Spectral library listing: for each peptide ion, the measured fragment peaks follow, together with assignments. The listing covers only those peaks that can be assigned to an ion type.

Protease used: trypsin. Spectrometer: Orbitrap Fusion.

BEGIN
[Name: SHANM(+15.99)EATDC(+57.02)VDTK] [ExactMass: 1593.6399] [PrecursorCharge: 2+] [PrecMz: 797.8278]
# m/z | I [%] | ion
129.102 | 11 | y1-H2O
147.113 | 9 | y1
197.103 | 13 | a2
225.098 | 100 | b2
248.160 | 50 | y2
296.135 | 29 | b3
363.188 | 14 | y3
686.255 | 10 | b6
1038.443 | 13 | y9
END
Chance of being right: 99%

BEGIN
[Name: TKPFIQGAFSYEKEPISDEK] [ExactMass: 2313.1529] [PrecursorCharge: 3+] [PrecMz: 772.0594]
# m/z | I [%] | ion
120.081 | 6 | imm F
129.102 | 100 | y1-H2O
136.076 | 5 | imm Y
147.113 | 5 | y1
212.139 | 9 | b2-H2O
217.133 | 26 | internal PF-CO
230.150 | 21 | b2
245.128 | 36 | internal PF
258.145 | 14 | y2-H2O
276.155 | 18 | y2
358.212 | 14 | b6²⁺
391.182 | 7 | y3
413.202 | 5 | internal PISD
478.214 | 14 | y4
486.270 | 9 | internal PFIQ
614.329 | 7 | internal PFIQGA
688.351 | 39 | y6
695.679 | 9 | y18³⁺
696.012 | 16 | y18³⁺ iso1
799.382 | 5 | y7-H2O
800.383 | 11 | y14²⁺
817.395 | 9 | y7
855.902 | 8 | y15-NH3²⁺
864.409 | 7 | y15²⁺
864.910 | 12 | y15²⁺ iso1
920.953 | 15 | y16²⁺
921.453 | 19 | y16²⁺ iso1
945.490 | 9 | y8
994.484 | 9 | y17²⁺
994.986 | 12 | y17²⁺ iso1
1043.012 | 31 | y18²⁺
1043.513 | 45 | y18²⁺ iso1
1074.528 | 5 | y9
1237.590 | 5 | y10
1324.625 | 8 | y11
1471.700 | 6 | y12
1599.750 | 7 | y14
END
Chance of being right: 99%